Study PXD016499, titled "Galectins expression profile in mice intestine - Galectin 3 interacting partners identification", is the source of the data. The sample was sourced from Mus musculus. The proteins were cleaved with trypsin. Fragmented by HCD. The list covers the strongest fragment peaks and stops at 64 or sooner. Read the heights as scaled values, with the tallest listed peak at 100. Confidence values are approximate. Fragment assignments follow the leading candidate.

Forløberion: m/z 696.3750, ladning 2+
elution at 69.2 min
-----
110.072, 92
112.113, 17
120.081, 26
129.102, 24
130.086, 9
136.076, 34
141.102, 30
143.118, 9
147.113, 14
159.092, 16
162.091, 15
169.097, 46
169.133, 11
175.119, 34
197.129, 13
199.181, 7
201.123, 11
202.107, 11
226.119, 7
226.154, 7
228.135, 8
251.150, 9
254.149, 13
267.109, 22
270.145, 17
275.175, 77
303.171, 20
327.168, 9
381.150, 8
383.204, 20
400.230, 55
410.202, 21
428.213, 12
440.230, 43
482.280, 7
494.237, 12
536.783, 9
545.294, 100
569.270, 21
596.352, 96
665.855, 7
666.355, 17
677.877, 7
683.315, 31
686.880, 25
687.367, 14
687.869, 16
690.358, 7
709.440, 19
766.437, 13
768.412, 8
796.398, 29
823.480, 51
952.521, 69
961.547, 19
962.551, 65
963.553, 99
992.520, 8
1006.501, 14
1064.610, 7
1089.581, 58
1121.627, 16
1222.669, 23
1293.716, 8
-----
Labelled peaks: y1 +R at 175.119; y3 +PQ at 400.230; y5 +PV at 596.352; y6 +L at 709.440; y7 +N at 823.480; y8 +E at 952.521; b2 +[Delta:H(2)C(2)]-YL at 303.171; b3 +H at 440.230; b4 +E at 569.270; b5 +N at 683.315; b6 +L at 796.398; b8 +PV at 992.520; b9 +P at 1089.581; b9++ at 545.294; y3-NH3 at 383.204; b9-NH3++ at 536.783; a1 at 162.091; a2 at 275.175; parent-H2O++ at 687.367; parent-NH3++ at 687.869; internal PV-CO at 169.133; internal PV at 197.129; internal PQ at 226.119; internal NL at 228.135; internal LH at 251.150; internal HE at 267.109; internal HEN at 381.150; internal LHEN at 494.237; imm H at 110.072; imm Y at 136.076
Top candidate: [Delta:H(2)C(2)]-YLHENLPVPQR
Confidence in the match: 85%
Alternatives: none of these, 15%
Intensity explained: 61%; Bond coverage: 8 of 10; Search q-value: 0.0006; Protein: Delta-1-pyrroline-5-carboxylate synthase (Aldh18a1, Q9Z110); Organism: Mus musculus; Measured neutral mass: 1390.735 Da; Stretches of unproven order: Y1-L2, P7-V8